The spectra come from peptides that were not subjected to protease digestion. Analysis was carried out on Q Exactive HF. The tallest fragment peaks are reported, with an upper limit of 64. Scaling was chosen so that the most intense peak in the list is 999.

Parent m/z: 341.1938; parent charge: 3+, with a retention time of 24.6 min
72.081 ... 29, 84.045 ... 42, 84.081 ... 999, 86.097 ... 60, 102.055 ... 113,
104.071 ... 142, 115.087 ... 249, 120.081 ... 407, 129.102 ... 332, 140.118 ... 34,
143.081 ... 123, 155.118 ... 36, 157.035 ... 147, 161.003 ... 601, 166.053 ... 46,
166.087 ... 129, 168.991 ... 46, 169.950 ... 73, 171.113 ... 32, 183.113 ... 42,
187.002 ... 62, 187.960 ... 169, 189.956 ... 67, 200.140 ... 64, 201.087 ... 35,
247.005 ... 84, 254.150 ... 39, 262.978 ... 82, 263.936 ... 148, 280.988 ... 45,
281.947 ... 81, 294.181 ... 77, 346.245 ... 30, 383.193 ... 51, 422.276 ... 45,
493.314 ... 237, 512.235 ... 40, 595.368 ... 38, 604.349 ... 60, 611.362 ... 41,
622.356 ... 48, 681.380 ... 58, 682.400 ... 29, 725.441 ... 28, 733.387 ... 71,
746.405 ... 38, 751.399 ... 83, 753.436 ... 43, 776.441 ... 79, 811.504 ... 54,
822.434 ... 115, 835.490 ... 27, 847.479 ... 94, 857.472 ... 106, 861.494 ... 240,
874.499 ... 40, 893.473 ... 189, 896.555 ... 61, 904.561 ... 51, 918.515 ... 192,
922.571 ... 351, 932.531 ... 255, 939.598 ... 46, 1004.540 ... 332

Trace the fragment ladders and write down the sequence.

Given a precursor m/z of 341.1938 and a charge of 3+, the neutral mass equals 1020.560 Da.

y series (read from the C-terminus; start 19.018, water plus a proton):
y1 166.087: +147.069 = F
y2 294.181: +128.094 = K
y3 422.276: +128.095 = K
y4 493.314: +71.038 = A
y5 622.356: +129.042 = E
y6 751.399: +129.043 = E
y7 822.434: +71.035 = A
y8 893.473: +71.039 = A
The last y ion falls 128.09 short of MH+, which corresponds to K

The peptide KAAEEAKKF is the match, with a theoretical mass of 1020.560 Da.

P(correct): 99%
Ions assigned: immonium E-H2O at 84.045, immonium K-NH3 at 84.081, immonium E at 102.055, immonium F at 120.081, y1+ at 166.087, b2-NH3+ at 183.113, b2+ at 200.140, b3-NH3+ at 254.150, y2+ at 294.181, b4-NH3+ at 383.193, y3+ at 422.276, y4+ at 493.314, b5-NH3+ at 512.235, y5-H2O+ at 604.349, y5+ at 622.356, y6-H2O+ at 733.387, y6+ at 751.399, y7+ at 822.434, y8+ at 893.473